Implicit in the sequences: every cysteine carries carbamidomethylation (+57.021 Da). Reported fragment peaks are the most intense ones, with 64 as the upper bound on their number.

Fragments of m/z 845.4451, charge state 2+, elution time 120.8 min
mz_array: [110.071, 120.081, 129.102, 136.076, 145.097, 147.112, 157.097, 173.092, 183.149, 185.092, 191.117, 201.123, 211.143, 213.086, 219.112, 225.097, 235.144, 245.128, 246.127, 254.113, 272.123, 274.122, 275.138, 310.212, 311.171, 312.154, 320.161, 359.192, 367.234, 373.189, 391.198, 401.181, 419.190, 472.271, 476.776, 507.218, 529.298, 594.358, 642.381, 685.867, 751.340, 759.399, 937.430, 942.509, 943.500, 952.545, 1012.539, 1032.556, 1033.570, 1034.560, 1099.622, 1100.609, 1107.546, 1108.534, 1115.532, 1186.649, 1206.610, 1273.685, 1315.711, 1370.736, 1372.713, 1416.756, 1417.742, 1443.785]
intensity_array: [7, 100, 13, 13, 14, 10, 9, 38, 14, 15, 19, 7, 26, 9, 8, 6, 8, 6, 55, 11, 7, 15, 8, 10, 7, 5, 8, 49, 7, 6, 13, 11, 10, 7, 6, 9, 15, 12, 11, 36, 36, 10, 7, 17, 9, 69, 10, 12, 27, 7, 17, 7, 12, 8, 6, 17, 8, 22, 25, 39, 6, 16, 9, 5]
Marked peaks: 147.112 is y1, 359.192 is y3, 472.271 is y4, 529.298 is y5, 642.381 is y6, 952.545 is y9, 476.776 is y9++, 1099.622 is y10, 1186.649 is y11, 1273.685 is y12, 1370.736 is y13, 685.867 is y13++, 759.399 is y14++, 173.092 is b2, 320.161 is b3, 129.102 is y1-H2O, 145.097 is a2, 157.097 is int PS-CO, 183.149 is int LP-CO, 185.092 is int PS, 191.117 is int AF-CO, 211.143 is int LP, 213.086 is int PD, 219.112 is int AF, 245.128 is int FP, 254.113 is int PSS-H2O, 272.123 is int PSS, 311.171 is int PNV, 419.190 is int FPSS, 594.358 is int PNVLGL, 120.081 is imm(F)
Sequences that fit:
1. TAFPSSFPNVLGLPDK | near certain
Modifications: none; Molecular formula: C79H120N18O23; Calculated mass: 1688.8774 Da; Share of listed intensity explained: 61%; Measured neutral mass: 1688.876 Da

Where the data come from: The proteins had been digested by trypsin. Fragmentation = HCD.